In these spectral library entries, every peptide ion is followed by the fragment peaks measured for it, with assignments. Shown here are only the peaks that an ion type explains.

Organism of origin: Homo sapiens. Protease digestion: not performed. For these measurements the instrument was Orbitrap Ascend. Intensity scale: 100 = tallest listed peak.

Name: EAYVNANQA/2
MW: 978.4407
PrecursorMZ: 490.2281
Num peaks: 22
136.076 100 Y immonium
173.092 25 a2+
183.077 18 b2-H2O+
186.088 16 NA internal
200.103 28 y2-H2O+
201.087 39 b2+
218.114 9 y2+
243.108 10 NQ internal
300.130 9 NAN internal
315.130 16 y3-NH3+
346.140 22 b3-H2O+
364.151 20 b3+
377.182 10 YVN internal
386.166 10 y4-NH3+
428.188 12 NANQ internal
445.209 24 b4-H2O+
463.220 8 b4+
500.210 15 y5-NH3+
577.263 14 b5+
599.279 10 y6-NH3+
630.288 29 b6-H2O+
648.297 14 b6+
Confidence: 99%

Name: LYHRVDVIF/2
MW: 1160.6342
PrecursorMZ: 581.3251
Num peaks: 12
120.081 29 F immonium
136.076 25 Y immonium
166.086 11 y1+
249.160 10 a2+
279.171 2 y2+
498.787 6 b8++
508.266 5 HRVD internal
748.435 3 y6+
784.411 61 b6+
883.480 100 b7+
885.498 9 y7+
996.564 10 b8+
Confidence: 99%

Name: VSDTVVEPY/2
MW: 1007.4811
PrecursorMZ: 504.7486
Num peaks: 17
136.076 9 Y immonium
159.113 3 a2+
182.081 16 y1+
187.108 4 b2+
201.123 3 TV internal
229.118 4 VE internal
279.134 100 y2+
286.103 7 SDT-H2O internal
304.114 5 SDT internal
385.172 18 b4-H2O+
390.167 4 y3-H2O+
403.183 12 b4+
474.256 5 a5+
484.241 14 b5-H2O+
502.252 16 b5+
601.319 6 b6+
712.352 3 b7-H2O+
Confidence: 99%

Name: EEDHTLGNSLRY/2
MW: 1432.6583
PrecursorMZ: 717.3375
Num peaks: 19
110.071 6 H immonium
136.076 3 Y immonium
231.098 2 a2+
483.185 4 a4+
493.169 4 b4-H2O+
511.178 4 b4+
538.304 2 y4+
594.217 4 b5-H2O+
612.227 3 b5+
652.343 2 y5+
707.299 3 b6-H2O+
709.367 17 y6+
822.447 21 y7+
923.494 28 y8+
1042.545 8 y9-H2O+
1060.551 11 y9+
1175.581 10 y10+
1252.595 10 b11+
1433.660 100 prec+
Confidence: 99%